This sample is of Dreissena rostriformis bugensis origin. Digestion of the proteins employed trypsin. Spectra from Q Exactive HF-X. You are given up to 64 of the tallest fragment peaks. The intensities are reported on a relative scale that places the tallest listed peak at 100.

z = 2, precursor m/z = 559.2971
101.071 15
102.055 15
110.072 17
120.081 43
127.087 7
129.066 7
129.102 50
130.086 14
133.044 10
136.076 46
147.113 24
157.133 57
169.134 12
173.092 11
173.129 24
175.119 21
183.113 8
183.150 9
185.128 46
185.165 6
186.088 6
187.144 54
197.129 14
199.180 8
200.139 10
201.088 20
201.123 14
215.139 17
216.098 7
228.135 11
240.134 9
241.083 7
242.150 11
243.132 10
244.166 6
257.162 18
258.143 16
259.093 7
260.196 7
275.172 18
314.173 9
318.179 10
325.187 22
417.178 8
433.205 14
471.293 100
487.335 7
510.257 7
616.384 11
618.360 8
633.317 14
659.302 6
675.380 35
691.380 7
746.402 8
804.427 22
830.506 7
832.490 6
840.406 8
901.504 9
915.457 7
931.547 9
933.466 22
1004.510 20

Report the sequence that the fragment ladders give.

For precursor m/z 559.2971 and charge 2+: neutral mass 1116.580 Da.

y series, read from the C-terminus, starting from water plus a proton (19.018):
y1 147.113: +128.095 = K
y2 275.172: +128.059 = Q
y4 471.293: +196.121 = a gap, perhaps P + V
y5 618.360: +147.067 = F
y6 675.380: +57.020 = G
y7 804.427: +129.047 = E
y8 933.466: +129.039 = E
y9 1004.510: +71.044 = A
What remains between the final y ion and the whole peptide (MH+)? 113.08 = L/I

The b ions, taken from the N-terminus, build up from a proton (1.007):
b2 185.128: +184.121 = a gap, perhaps A + L/I
b3 314.173: +129.045 = E

Reading, N- to C-terminus: LAEEGF(196.121 Da)QK (unresolved stretches are given as masses). Leu and Ile weigh the same, so both are written L.

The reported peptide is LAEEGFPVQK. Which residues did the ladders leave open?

196.121 = PV (calculated 196.121)
Whole peptide: calculated 1116.582 Da, measured 1116.580.

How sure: 99%
Fragment matches: 101.071 immonium Q | 102.055 immonium E | 120.081 immonium F | 129.102 y1-H2O | 130.086 y1-NH3 | 147.113 y1 | 157.133 a2 | 169.134 internal PV-CO | 173.092 internal AE-CO | 185.128 b2 | 197.129 internal PV | 200.139 internal VQ-CO | 201.088 internal AE | 228.135 internal VQ | 241.083 internal EE-H2O | 257.162 y2-H2O | 258.143 y2-NH3 | 259.093 internal EE | 275.172 y2 | 314.173 b3 | 325.187 internal PVQ | 471.293 y4 | 618.360 y5 | 675.380 y6 | 804.427 y7 | 915.457 y8-H2O | 933.466 y8 | 1004.510 y9